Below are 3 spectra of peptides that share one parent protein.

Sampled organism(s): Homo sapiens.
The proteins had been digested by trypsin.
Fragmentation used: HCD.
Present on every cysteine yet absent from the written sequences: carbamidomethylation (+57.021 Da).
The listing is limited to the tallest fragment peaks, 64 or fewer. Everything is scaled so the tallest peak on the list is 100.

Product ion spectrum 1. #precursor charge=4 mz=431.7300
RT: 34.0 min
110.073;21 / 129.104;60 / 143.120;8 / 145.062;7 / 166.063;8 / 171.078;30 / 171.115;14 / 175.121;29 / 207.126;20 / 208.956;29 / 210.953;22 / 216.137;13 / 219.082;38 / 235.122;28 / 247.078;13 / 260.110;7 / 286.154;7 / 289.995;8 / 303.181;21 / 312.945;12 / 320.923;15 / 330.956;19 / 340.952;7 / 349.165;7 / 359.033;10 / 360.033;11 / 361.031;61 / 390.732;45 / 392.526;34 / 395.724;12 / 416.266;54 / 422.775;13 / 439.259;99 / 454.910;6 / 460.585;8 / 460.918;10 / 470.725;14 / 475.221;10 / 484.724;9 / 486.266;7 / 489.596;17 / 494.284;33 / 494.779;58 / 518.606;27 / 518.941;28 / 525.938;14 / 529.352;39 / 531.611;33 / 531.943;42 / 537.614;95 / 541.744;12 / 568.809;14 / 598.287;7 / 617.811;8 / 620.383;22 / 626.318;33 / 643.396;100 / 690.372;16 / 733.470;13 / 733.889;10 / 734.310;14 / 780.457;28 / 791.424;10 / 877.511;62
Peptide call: LGSSKDMQPHNILQR
Assignment confidence: high
Annotated peaks: 110.073 (imm. H), 143.120 (a(2)), 145.062 (GS internal), 171.115 (b(2)), 175.121 (y(1)), 207.126 (PH-CO internal), 216.137 (SK internal), 219.082 (DM-CO internal), 235.122 (PH internal), 247.078 (DM internal), 260.110 (MQ internal), 286.154 (y(2)-NH3), 303.181 (y(2)), 349.165 (PHN internal), 390.732 (y(6)++), 416.266 (y(3)), 439.259 (y(7)++), 460.585 (y(11)+++), 460.918 (y(11)+++ M+1), 489.596 (y(12)+++), 494.779 (y(8)-NH3++), 518.606 (y(13)+++), 518.941 (y(13)+++ M+1), 529.352 (y(4)), 537.614 (y(14)+++), 568.809 (y(9)++), 598.287 (b(11)++), 617.811 (y(10)-NH3++), 626.318 (y(10)++), 643.396 (y(5)), 690.372 (y(11)++), 733.889 (y(12)++), 780.457 (y(6)), 877.511 (y(7))

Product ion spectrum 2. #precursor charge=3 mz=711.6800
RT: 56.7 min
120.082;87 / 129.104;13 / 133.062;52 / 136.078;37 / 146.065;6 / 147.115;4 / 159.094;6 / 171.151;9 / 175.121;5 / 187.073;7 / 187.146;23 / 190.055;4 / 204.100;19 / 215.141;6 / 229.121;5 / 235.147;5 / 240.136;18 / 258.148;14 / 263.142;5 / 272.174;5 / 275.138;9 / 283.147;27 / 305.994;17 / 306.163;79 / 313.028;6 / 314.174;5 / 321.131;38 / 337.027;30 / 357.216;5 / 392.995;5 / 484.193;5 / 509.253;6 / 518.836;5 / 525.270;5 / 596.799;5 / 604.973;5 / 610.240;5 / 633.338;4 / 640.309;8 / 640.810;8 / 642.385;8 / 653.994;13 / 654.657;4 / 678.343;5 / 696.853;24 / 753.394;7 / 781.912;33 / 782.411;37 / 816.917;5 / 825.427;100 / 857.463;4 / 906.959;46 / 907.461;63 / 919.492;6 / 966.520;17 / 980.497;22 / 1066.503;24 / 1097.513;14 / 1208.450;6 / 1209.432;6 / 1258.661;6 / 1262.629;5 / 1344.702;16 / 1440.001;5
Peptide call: [+42.0106]-MFYSGLLTEGGRKETDMR
Assignment confidence: high
Annotated peaks: 120.082 (imm. F), 136.078 (imm. Y), 146.065 (a(1)), 175.121 (y(1)), 187.073 (EG internal), 187.146 (LT-CO internal), 215.141 (LT internal), 240.136 (KE-H2O internal), 258.148 (KE internal), 306.163 (y(2)), 321.131 (b(2)), 484.193 (b(3)), 525.270 (y(9)++), 604.973 (y(16)+++), 610.240 (b(5)-H2O), 640.309 (y(11)++), 640.810 (y(11)++ M+1), 653.994 (y(17)+++), 696.853 (y(12)++), 753.394 (y(13)++), 781.912 (y(14)++), 782.411 (y(14)++ M+1), 816.917 (y(15)-NH3++), 825.427 (y(15)++), 906.959 (y(16)++), 907.461 (y(16)++ M+1), 980.497 (y(17)++), 1066.503 (b(9)-H2O)

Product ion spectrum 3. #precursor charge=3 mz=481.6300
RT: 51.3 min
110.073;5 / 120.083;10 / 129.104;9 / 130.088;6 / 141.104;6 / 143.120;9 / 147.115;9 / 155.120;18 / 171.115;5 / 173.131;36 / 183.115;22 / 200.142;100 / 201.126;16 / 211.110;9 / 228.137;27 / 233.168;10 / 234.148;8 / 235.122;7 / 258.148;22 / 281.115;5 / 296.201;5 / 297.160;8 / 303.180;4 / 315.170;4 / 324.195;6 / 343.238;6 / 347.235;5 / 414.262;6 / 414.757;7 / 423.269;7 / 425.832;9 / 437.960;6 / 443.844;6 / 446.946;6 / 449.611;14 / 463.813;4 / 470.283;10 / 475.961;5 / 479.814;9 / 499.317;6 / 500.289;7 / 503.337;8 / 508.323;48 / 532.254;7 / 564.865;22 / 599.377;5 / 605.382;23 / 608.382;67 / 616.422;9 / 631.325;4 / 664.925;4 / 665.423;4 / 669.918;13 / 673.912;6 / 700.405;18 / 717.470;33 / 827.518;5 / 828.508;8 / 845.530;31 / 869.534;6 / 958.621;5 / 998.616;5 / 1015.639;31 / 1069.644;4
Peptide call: NLSLGLQTLRSLK
Assignment confidence: high
Annotated peaks: 129.104 (y(1)-H2O), 130.088 (y(1)-NH3), 143.120 (LG-CO internal), 147.115 (y(1)), 171.115 (LG internal), 173.131 (LS-CO internal), 183.115 (LS-H2O internal), 200.142 (a(2)), 201.126 (LS internal), 211.110 (b(2)-NH3), 228.137 (b(2)), 258.148 (SLG internal), 297.160 (b(3)-H2O), 315.170 (b(3)), 347.235 (y(3)), 414.262 (y(7)-H2O++), 414.757 (y(7)-NH3++), 423.269 (y(7)++), 475.961 (p-NH3+++), 479.814 (y(8)++), 499.317 (y(9)-H2O++), 503.337 (y(4)), 508.323 (y(9)++), 564.865 (y(10)++), 599.377 (y(11)-H2O++), 608.382 (y(11)++), 616.422 (y(5)), 664.925 (y(12)++), 665.423 (y(12)++ M+1), 717.470 (y(6)), 827.518 (y(7)-H2O), 828.508 (y(7)-NH3), 845.530 (y(7)), 958.621 (y(8)), 998.616 (y(9)-NH3), 1015.639 (y(9))

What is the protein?
Nuclear receptor-interacting protein 3 (NRIP3, Q9NQ35).

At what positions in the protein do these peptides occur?
MFYSGLLTEGGRKETDMR (1-18), LGSSKDMQPHNILQR (52-66), NLSLGLQTLRSLK (193-205).

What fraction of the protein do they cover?
The coverage comes to 46 of 241 residues, or 19%.